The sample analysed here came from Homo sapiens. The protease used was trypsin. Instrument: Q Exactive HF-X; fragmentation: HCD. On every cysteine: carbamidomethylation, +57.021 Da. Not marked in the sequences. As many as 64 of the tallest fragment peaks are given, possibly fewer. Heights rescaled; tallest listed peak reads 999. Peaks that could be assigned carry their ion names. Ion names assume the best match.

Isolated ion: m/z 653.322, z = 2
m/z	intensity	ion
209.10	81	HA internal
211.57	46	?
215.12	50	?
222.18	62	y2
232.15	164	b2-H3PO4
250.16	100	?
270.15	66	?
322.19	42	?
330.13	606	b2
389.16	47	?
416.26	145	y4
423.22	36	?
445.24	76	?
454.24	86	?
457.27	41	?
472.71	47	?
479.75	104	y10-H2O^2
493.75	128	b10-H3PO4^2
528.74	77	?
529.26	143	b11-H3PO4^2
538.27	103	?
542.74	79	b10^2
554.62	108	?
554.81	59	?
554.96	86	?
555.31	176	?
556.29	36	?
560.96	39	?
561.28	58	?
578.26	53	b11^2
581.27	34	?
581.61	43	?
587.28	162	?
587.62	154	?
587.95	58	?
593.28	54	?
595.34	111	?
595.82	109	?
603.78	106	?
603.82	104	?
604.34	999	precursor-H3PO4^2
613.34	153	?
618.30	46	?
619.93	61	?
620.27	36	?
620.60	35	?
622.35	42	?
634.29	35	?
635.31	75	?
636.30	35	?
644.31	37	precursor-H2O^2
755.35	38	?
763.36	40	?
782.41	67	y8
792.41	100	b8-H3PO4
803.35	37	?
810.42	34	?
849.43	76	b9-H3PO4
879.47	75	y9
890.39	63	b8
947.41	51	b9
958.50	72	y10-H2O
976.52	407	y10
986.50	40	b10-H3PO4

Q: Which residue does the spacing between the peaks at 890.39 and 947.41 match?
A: Between the peaks lies a gap of 57.02, matching glycine (G), for which the residue mass is 57.02.

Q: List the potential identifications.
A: R(+6)S(ph)PPPGPDGHAK(+4) (very high, 99%)

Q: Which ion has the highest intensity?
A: At m/z 604.34 the ion is precursor-H3PO4^2, which denotes the whole peptide after loss of phosphoric acid.

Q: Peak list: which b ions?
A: b2, b8, b9, b10 and b11.